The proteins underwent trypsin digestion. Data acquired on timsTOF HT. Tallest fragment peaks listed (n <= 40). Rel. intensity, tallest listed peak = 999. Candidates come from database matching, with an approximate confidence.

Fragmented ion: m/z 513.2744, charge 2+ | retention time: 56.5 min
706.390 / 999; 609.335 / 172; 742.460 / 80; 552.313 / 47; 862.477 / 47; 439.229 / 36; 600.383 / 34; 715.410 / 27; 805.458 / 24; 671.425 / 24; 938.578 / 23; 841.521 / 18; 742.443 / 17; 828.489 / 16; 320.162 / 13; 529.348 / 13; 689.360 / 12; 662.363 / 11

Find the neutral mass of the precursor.
The m/z less the proton mass (1.00728), all multiplied by 2, is 1024.534 Da.

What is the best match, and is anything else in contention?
{"YGVPGLTYR": 0.99}

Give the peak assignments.
320.162 is b3, 439.229 is y3, 552.313 is y4, 609.335 is y5, 689.360 is y6-NH3, 706.390 is y6, 805.458 is y7, 862.477 is y8

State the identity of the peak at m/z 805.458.
The signal at m/z 805.458 corresponds to y7, namely the last 7 residues (VPGLTYR), charge 1+.